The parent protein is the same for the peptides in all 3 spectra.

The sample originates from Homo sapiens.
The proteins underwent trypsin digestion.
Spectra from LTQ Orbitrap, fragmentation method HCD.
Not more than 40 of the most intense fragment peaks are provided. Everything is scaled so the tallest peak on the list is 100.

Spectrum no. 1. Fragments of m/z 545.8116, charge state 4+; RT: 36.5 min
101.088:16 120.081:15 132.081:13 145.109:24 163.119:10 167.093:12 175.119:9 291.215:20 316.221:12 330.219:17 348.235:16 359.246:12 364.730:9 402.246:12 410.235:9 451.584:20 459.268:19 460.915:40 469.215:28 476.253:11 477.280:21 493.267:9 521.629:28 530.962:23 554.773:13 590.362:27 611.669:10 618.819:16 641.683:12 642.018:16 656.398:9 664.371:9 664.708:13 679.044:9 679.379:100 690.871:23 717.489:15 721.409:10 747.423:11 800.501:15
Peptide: (+144.10)-LK(+144.10)EC(+57.02)C(+57.02)EK(+144.10)PLLE(+57.02)K(+144.10) (confidence 90%)
Fragment assignments: tag ion (145.109) | y1 (291.215) | b3++ (330.219) | b4++ (410.235) | y2-H2O (459.268) | b7+++ (460.915) | y2 (477.280) | b8+++ (493.267) | b9+++ (530.962) | b6++ (554.773) | y3 (590.362) | y11+++ (641.683) | y11+++ iso1 (642.018) | b7++ (690.871) | y5 (800.501)

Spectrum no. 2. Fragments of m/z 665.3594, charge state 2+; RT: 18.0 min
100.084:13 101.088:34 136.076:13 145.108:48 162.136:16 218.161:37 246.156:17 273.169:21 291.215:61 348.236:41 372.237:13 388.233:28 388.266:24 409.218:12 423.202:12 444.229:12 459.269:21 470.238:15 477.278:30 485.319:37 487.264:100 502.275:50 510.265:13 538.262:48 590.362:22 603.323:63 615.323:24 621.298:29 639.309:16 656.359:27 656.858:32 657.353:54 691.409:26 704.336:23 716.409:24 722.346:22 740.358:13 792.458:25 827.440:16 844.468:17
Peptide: (+144.10)-TYETTLE(+57.02)K(+144.10) (confidence 90%)
Fragment assignments: Y immonium (136.076) | tag ion (145.108) | a1 (218.161) | b1 (246.156) | y1 (291.215) | b2 (409.218) | y2-H2O (459.269) | y2 (477.278) | a3 (510.265) | b3 (538.262) | y3 (590.362) | b4-H2O (621.298) | b4 (639.309) | parent-H2O++ (656.359) | parent-H2O++ iso1 (656.858) | y4 (691.409) | b5-H2O (722.346) | b5 (740.358) | y5 (792.458)

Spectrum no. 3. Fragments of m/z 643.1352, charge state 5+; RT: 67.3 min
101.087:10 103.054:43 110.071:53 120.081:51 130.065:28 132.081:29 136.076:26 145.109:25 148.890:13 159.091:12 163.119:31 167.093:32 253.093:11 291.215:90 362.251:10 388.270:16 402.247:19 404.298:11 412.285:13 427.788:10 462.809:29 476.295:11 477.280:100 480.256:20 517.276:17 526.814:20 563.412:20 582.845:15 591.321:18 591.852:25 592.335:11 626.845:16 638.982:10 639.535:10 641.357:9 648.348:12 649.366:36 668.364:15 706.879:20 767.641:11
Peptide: (+144.10)-LVRPEVDVMC(+57.02)TAFHDN(+0.98)EETFLK(+144.10)K(+144.10) (confidence 90%); alternatively (+144.10)-LVRPEVDVMC(+57.02)TAFHDNEETFLK(+144.10)K(+144.10) isolated at M+1 (confidence 5%)
The extra dalton could be deamidation or an isotope peak.
Fragment assignments for the leading candidate: H immonium (110.071) | F immonium (120.081) | tag ion (145.109) | HD internal (253.093) | y1 (291.215) | y4++ (412.285) | y5++ (462.809) | b7++ (477.280) | y10+++ (517.276) | b8++ (526.814) | y2 (563.412) | y7-H2O++ (582.845) | y7++ (591.852) | b9++ (592.335) | b15+++ (638.982) | parent-H2O^5 (639.535) | y8++ (649.366) | y9++ (706.879)

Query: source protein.
Albumin (ALB, P02768).

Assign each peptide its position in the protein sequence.
LVRPEVDVMCTAFHDNEETFLKK (139-161), LKECCEKPLLEK (299-310), TYETTLEK (376-383).

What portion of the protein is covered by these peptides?
43 of its 609 residues (7%).